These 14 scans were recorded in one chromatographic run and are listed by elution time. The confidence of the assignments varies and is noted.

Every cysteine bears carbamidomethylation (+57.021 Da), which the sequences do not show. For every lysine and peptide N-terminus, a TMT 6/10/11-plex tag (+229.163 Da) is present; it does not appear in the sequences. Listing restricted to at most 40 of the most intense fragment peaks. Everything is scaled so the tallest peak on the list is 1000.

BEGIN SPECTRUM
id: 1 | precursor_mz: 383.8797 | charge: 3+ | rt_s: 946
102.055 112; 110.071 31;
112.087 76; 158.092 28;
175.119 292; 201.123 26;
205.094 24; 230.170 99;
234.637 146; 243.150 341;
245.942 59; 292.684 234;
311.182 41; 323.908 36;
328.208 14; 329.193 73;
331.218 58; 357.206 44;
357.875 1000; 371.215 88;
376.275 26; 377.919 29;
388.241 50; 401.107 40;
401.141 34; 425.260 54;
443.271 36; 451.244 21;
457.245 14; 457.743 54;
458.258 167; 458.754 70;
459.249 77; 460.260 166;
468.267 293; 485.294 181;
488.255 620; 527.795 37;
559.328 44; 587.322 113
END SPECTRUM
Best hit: none found

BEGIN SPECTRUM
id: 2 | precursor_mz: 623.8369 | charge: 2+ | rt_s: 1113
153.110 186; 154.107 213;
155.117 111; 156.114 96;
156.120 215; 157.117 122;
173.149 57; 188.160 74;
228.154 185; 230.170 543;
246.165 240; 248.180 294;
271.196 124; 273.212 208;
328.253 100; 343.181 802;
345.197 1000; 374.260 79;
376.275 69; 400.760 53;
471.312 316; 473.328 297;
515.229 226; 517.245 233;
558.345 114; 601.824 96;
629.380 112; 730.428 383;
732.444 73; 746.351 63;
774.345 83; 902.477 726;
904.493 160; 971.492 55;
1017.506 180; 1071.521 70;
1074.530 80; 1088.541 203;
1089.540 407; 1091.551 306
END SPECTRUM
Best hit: unidentified

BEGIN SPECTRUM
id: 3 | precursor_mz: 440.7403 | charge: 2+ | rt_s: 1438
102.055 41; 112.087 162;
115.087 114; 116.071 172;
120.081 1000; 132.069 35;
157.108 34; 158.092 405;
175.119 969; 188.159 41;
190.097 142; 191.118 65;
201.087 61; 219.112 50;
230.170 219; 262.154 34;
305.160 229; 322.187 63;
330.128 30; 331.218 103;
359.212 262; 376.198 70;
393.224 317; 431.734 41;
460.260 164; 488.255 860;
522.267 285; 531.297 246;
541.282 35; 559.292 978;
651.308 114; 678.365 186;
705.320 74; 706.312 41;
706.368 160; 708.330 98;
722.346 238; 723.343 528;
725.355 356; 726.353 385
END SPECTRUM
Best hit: no peptide assigned

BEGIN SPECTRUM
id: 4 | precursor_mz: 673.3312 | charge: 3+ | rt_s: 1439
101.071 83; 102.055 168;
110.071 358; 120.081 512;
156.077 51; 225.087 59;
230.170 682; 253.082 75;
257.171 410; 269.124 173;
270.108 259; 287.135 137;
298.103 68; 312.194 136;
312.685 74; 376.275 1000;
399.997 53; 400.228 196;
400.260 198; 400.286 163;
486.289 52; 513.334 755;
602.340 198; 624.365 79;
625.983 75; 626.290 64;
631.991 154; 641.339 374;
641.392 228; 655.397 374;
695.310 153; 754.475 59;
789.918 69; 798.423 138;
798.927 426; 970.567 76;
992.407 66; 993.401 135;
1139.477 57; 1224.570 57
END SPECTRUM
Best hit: unassigned

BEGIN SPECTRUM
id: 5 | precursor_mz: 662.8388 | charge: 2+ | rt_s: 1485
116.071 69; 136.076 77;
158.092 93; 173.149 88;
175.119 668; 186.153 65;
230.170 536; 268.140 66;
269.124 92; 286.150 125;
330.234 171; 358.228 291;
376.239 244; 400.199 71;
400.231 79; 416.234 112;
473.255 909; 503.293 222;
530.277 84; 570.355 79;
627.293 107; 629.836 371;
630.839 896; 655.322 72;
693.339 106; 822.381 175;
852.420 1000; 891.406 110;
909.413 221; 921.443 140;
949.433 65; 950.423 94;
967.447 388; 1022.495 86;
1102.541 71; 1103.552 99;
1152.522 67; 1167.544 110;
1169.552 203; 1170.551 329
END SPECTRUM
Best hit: QDDNFTISR
Match confidence: 60%
Next best: another sequence or form, 40%
Annotated peaks: 158.092 [y1-NH3], 175.119 [y1], 230.170 [whole tag], 330.234 [a1], 358.228 [b1], 473.255 [b2], 852.420 [y7], 949.433 [y8-H2O], 967.447 [y8]

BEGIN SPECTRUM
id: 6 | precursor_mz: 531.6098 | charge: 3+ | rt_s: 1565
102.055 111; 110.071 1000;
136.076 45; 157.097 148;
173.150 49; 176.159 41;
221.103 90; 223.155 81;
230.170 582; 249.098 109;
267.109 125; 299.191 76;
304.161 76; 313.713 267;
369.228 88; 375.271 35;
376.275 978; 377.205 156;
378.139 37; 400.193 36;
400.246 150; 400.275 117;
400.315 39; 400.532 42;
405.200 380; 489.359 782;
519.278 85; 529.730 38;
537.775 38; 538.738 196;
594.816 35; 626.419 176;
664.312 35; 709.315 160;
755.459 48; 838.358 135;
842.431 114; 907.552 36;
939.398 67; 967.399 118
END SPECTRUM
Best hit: unidentified

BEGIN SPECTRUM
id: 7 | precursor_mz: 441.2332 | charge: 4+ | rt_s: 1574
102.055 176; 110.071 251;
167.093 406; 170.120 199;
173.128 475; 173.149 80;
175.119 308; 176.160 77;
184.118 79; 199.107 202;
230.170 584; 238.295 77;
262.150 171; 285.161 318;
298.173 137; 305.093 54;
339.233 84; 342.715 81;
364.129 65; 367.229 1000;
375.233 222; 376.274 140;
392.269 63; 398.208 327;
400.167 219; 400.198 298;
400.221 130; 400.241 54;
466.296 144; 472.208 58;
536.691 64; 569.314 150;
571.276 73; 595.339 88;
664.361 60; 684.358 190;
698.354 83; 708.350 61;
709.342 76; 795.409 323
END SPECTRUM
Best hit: unknown

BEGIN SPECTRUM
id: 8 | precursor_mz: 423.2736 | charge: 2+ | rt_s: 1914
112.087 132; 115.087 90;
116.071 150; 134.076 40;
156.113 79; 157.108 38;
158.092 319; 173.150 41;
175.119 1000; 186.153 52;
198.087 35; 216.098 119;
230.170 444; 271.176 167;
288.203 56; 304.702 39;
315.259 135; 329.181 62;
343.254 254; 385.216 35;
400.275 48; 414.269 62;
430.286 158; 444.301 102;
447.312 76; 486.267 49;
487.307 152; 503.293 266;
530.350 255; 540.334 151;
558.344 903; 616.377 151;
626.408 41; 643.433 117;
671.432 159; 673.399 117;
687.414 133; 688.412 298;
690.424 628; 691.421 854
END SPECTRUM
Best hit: no confident match

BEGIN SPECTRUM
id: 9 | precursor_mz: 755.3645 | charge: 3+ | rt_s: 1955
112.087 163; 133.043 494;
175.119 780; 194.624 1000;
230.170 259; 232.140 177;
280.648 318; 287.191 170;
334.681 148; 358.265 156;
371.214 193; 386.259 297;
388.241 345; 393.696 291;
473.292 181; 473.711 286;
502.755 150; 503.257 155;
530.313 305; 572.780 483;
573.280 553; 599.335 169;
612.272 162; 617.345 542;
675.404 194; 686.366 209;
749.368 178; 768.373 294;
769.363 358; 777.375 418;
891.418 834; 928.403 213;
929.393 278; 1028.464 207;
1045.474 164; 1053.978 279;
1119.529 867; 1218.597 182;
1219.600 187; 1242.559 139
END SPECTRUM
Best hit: unknown

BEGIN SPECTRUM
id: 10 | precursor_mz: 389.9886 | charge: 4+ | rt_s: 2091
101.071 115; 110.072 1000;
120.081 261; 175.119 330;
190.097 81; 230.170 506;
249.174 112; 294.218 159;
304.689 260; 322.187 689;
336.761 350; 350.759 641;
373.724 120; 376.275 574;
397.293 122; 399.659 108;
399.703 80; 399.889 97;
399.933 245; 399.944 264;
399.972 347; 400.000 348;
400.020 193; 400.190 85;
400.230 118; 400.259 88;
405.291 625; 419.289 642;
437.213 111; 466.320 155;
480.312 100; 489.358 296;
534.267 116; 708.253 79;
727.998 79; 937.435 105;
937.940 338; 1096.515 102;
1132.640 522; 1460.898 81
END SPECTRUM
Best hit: KIHVSPDFR
Match confidence: 98%
PTMs: only the fixed ones
Mass error: +0.8 ppm
Backbone bonds with an ion: 7 of 8
Order not shown by the fragments: V4-S5
Annotated peaks: 110.072 [imm(H)], 120.081 [imm(F)], 175.119 [y1], 230.170 [whole tag], 294.218 [b1^2], 322.187 [y2], 350.759 [b2^2], 419.289 [b3^2], 437.213 [y3], 534.267 [y4]

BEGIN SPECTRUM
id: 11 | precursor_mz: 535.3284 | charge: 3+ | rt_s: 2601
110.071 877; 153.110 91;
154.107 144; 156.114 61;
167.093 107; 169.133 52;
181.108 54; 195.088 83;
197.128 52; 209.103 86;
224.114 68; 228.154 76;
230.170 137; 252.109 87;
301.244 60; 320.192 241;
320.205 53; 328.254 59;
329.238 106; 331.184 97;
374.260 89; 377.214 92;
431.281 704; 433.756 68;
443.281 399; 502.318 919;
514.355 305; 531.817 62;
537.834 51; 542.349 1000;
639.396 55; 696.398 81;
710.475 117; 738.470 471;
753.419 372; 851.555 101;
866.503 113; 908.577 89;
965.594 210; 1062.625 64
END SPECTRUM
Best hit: no confident match

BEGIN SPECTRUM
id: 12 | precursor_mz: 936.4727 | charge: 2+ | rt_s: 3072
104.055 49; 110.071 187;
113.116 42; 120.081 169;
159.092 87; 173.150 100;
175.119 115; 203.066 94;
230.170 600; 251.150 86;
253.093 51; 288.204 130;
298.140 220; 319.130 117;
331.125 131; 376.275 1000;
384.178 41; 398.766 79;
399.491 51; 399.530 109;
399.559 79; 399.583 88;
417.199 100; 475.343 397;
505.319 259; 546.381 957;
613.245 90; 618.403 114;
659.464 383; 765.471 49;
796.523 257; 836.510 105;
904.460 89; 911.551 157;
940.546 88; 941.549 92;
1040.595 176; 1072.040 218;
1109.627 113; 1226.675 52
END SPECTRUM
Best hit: none found

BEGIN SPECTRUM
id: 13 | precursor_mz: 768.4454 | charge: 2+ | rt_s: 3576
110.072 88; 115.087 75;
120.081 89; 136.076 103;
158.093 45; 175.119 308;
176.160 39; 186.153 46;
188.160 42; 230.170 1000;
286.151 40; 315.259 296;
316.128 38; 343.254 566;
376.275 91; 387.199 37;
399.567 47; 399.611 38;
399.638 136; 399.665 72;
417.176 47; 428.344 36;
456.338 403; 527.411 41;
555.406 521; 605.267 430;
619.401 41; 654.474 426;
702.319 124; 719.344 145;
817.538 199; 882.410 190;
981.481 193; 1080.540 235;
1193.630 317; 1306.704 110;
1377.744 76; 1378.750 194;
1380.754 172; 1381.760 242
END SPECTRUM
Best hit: unidentified

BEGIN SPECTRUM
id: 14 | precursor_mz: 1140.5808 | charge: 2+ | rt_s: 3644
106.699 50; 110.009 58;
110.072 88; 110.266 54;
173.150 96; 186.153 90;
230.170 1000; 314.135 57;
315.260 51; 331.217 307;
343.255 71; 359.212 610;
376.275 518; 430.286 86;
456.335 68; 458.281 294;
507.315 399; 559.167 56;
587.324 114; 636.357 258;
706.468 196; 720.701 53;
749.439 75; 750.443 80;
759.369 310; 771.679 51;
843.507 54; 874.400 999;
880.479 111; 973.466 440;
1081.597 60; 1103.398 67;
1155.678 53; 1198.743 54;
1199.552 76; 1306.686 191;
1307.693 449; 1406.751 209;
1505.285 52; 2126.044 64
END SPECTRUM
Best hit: no peptide assigned
Several fragments fit a peptide of similar m/z: EVEGDDVPESIMLEMK [z=2] - 376.275 [y1], 458.281 [b2], 507.315 [y2], 587.324 [b3], 636.357 [y3], 749.439 [y4], 759.369 [b5], 874.400 [b6], 880.479 [y5], 973.466 [b7]

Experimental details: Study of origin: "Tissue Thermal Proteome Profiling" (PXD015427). The sample was obtained from Rattus norvegicus. enzyme=trypsin. Instrument: Q Exactive (fragmentation by HCD).